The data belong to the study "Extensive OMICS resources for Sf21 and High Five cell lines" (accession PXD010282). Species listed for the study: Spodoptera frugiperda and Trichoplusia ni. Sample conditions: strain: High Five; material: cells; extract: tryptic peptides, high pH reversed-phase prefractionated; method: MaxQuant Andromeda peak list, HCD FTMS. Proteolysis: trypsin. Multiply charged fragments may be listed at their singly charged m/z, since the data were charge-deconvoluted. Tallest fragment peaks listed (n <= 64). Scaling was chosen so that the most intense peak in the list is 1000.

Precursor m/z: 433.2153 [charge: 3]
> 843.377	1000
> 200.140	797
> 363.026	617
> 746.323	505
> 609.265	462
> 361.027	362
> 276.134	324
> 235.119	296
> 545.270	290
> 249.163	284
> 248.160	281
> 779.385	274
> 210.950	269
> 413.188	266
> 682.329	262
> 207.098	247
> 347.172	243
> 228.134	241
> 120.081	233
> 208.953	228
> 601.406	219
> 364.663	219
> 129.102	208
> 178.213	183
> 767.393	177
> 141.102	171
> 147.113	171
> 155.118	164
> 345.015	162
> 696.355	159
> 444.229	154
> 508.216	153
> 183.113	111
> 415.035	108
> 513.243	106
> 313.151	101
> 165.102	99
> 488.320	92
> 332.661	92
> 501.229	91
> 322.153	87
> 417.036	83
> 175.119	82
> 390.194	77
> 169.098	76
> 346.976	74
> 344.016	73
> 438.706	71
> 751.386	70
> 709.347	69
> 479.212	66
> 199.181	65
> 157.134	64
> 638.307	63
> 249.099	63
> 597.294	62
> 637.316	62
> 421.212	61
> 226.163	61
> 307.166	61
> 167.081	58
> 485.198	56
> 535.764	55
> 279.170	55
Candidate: NLINPHTGEM[+15.9949]R
Certainty: 0.99
Lower-ranked matches: none
Modifications: oxidation on M10 | Intensity explained: 37% | Bonds covered: 8 of 10 | Taxon: Trichoplusia ni | Order not fixed by the main ion series: N1-L2, G8-E9
Fragment matches: {"y1+": 175.119, "a2+": 200.140, "b2+": 228.134, "y2+": 322.153, "y6-H2O++": 364.663, "y7-H2O++": 413.188, "y8++": 479.212, "y4+": 508.216, "y5-CH4SO+": 545.270, "y5+": 609.265, "y6-CH4SO+": 682.329, "y6+": 746.323, "y7+": 843.377}